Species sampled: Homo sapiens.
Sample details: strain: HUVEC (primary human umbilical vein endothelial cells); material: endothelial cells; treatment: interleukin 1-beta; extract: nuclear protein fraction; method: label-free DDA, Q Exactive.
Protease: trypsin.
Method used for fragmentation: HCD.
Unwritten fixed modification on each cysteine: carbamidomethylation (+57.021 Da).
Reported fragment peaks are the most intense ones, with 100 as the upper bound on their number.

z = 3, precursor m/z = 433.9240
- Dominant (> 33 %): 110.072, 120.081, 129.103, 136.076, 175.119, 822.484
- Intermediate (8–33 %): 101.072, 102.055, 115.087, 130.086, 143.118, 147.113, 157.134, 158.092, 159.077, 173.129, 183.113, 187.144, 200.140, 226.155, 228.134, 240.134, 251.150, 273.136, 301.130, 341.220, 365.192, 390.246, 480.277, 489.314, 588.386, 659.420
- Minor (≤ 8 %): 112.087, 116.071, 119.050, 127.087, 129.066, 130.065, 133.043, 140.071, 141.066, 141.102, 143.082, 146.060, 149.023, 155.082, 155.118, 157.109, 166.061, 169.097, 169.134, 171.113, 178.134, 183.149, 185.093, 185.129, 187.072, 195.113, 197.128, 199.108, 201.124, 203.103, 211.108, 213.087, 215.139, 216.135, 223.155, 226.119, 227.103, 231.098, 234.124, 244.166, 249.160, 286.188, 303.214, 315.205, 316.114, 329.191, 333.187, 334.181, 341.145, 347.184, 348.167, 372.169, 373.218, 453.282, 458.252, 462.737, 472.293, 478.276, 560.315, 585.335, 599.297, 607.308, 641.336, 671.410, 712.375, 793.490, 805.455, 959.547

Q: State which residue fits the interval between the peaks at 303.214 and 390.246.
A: The distance between the peaks is 87.032, which fits the residue mass of serine (S), 87.032.

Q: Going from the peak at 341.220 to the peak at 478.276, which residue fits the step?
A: With a residue mass of 137.059, histidine (H) matches the gap of 137.056.

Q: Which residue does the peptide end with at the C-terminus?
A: R, arginine.

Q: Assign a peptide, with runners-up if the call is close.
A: LNLHYAVVSKR, 99%

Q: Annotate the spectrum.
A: {"y1": 175.119, "y2": 303.214, "y3": 390.246, "y4": 489.314, "y5": 588.386, "y6": 659.420, "y7": 822.484, "y8": 959.547, "y8^2+": 480.277, "b2": 228.134, "b3": 341.220, "b4": 478.276, "b5": 641.336, "b6": 712.375, "y1-H2O": 157.109, "y1-NH3": 158.092, "y2-NH3": 286.188, "y3-NH3": 373.218, "y4-NH3": 472.293, "y7-NH3": 805.455, "b2-NH3": 211.108, "a2": 200.140, "int VSK": 315.205, "int NLH": 365.192, "int HYA": 372.169, "immonium H": 110.072, "immonium R-NH3": 112.087, "immonium Y": 136.076}

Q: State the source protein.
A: Glutamine--tRNA ligase (QARS1, P47897), residues 487 to 497.

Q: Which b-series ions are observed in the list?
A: b2, b3, b4, b5 and b6.